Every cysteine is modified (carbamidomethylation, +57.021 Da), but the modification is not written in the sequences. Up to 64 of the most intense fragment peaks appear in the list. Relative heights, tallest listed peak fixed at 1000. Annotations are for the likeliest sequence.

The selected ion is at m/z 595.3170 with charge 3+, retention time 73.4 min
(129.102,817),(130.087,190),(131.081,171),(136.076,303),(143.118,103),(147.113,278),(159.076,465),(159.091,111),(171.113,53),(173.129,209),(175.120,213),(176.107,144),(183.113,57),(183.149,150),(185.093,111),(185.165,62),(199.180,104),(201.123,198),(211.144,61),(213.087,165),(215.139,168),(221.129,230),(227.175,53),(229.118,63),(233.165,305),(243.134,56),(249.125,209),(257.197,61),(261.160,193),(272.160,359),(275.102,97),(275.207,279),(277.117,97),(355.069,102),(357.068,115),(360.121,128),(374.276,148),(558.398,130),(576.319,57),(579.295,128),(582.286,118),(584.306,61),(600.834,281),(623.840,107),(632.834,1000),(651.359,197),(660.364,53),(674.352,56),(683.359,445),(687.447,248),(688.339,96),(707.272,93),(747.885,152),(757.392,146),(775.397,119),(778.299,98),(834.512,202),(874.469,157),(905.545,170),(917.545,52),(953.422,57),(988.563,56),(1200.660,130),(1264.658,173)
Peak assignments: 632.834 y11^2+ | 129.102 y1-H2O | 159.076 b2 | 683.359 y12^2+ | 272.160 b3 | 233.165 internal-LF-CO | 600.834 y11-CH4SO^2+ | 275.207 y2 | 147.113 y1 | 687.447 y6 | 221.129 internal-FT-CO | 249.125 internal-FT | 834.512 y7 | 651.359 y12-CH4SO^2+ | 261.160 internal-LF | 130.087 y1-NH3 | 1264.658 y11 | 131.081 a2 | 905.545 y8 | 213.087 internal-PD | 747.885 y13-H2O^2+ | 374.276 y3 | 1200.660 y11-CH4SO | 558.398 y5 | 360.121 internal-PDM[Oxidation] | 185.093 internal-PD-CO | 143.118 internal-GL-CO | 277.117 internal-FE | 707.272 internal-PDM[Oxidation]AFE | 584.306 y10^2+ | 257.197 y2-H2O | 674.352 y12-H2O^2+ | 171.113 internal-GL
Best match: TGLFTPDM[Oxidation]AFEAIVKK
Assignment confidence: 99%
Modifications: oxidation on M8 | Share of listed intensity explained: 69% | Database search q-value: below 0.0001 | Residues the ladder does not order: T1-G2, D7-M8, A12-I13

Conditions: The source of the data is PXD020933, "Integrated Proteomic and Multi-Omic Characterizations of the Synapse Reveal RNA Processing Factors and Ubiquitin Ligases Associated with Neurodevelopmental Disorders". The study covers Homo sapiens and Mus musculus. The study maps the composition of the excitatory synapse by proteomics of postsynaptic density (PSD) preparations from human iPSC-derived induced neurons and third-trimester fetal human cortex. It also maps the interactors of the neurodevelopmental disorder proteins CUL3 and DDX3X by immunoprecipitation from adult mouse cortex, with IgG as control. Sample conditions: strain: hiPSC-derived induced neurons; material: induced neurons; time: 3 weeks; extract: postsynaptic density fraction. The proteins had been digested by trypsin. Note that the data were acquired on Q Exactive with HCD fragmentation.